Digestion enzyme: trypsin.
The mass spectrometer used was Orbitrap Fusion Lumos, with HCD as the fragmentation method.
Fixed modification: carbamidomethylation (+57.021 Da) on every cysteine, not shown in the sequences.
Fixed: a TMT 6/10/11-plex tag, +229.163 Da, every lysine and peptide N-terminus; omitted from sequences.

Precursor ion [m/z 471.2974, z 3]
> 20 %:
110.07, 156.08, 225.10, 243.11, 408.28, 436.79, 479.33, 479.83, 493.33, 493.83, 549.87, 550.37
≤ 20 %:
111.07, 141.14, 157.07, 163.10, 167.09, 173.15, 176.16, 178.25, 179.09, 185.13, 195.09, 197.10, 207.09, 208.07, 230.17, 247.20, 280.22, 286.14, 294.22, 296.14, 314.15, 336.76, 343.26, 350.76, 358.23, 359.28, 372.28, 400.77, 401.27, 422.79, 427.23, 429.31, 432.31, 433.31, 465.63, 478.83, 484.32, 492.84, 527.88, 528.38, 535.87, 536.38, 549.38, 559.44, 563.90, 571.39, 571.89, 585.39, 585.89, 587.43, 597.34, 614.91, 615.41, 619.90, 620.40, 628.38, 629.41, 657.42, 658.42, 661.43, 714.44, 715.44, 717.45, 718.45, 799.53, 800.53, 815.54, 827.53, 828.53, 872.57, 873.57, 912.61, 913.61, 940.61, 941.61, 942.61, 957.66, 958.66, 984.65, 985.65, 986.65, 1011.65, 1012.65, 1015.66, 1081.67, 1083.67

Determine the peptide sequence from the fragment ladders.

The neutral mass is 1410.870 Da for the 3+ precursor at m/z 471.2974.

For the y series, read from the C-terminus and start from water plus a proton (19.018):
y1 156.08: +137.06 = H
y2 243.11: +87.03 = S
y3 314.15: +71.04 = A
y4 427.23: +113.08 = L/I
y6 597.34: +170.11 = a gap that may be A + V, or G + L/I (this step gives no order)
Step from the final y ion to the whole peptide (MH+): 814.54 = a stretch that the mass alone does not identify

With a proton (1.007) as the starting point, the b ladder from the N-terminus reads:
b1 587.43: +586.42 = K(+229.16) with the terminal +229.16
b3 815.54: +228.11 = a gap that may be D + L/I, or E + V, or M + P (this step gives no order)
b4 872.57: +57.03 = G
b5 985.65: +113.08 = L/I

That gives K<228.11>GLLASH; these steps do not settle the rest. Each L may be isoleucine.

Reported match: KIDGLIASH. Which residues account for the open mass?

- ID: calculated 228.111, observed 228.11
Its calculated mass is 1410.860 Da, and the precursor gives 1410.870.

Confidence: 99%
Annotated peaks: Imm-H = 110.07, y1+ = 156.08, internal IA = 185.13, y2-H2O+ = 225.10, intact tag = 230.17, y2+ = 243.11, internal IDG = 286.14, b1++ = 294.22, y3-H2O+ = 296.14, y3+ = 314.15, b2++ = 350.76, b3++ = 408.28, y4+ = 427.23, b4++ = 436.79, b5-H2O++ = 484.32, b5++ = 493.33, b5++ M+1 = 493.83, b6++ = 549.87, a1+ = 559.44, b7++ = 585.39, b1+ = 587.43, y6+ = 597.34, b8-H2O++ = 619.90, b3+ = 815.54, b4+ = 872.57, b4+ M+1 = 873.57, a5+ = 957.66, a5+ M+1 = 958.66, b5+ = 985.65, b5+ M+1 = 986.65